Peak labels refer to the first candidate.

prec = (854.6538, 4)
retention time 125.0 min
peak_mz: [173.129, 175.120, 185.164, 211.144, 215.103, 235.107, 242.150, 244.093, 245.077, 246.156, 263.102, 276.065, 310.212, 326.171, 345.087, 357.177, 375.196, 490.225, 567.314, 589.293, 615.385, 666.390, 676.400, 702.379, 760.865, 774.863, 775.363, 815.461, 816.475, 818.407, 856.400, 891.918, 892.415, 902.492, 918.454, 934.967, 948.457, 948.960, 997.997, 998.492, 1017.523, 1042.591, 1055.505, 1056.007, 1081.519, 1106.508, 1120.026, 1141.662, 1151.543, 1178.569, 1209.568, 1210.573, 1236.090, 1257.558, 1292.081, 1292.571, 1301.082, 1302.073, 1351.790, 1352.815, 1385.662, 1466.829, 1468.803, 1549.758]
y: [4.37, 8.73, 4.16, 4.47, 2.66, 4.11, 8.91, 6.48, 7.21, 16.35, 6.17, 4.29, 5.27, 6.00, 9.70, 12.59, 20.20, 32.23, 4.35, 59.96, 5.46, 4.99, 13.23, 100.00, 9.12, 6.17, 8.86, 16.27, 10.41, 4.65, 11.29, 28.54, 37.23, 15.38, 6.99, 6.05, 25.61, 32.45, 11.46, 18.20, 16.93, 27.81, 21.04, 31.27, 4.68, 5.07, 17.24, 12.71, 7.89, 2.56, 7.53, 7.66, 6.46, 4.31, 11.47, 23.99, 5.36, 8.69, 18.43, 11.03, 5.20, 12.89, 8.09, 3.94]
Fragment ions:
y1: 175.12
y2: 246.16
y3: 375.20
y5: 589.29
y6: 702.38
y7: 815.46
y8: 902.49
y9: 1017.52
b2: 263.10
b4: 490.23
b9: 1151.54
b11: 1385.66
b12++: 774.86
b13++: 856.40
b14++: 891.92
b15++: 948.46
b16++: 998.00
b17++: 1055.51
b18++: 1120.03
b20++: 1257.56
b21++: 1301.08
b21-H2O++: 1292.08
b21-NH3++: 1292.57
a2: 235.11
int(VD): 215.10
int(DE): 245.08
int(C[Carbamidomethyl]D): 276.07
b12++ iso1: 775.36
b14++ iso1: 892.42
b15++ iso1: 948.96
b16++ iso1: 998.49
b17++ iso1: 1056.01
Call: FDLNDYVQRPHYYAIVDEC[Carbamidomethyl]DSILVDEAR
Confidence: firm, 99%
Mods: carbamidomethylation on C19; Calculated mass: 3414.5827 Da; Error: +1.0 ppm; Explained intensity: 70%; Cleavages seen: 19 of 27; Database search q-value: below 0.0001; Source protein: Protein translocase subunit SecA (secA, Q6MR29); Residues: 193-220; Taxon: Bdellovibrio bacteriovorus; Stretches of unproven order: F1-D2, L3-N4, D5-R9, P10-H11, V24-D25

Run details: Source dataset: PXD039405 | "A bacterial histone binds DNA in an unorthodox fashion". Sample details: organism: Bdellovibrio bacteriovorus; material: cells; extract: whole cell extract; method: Q Exactive, HCD, 120 min gradient. The peptides result from digestion with trypsin. Peptide fragmentation: HCD.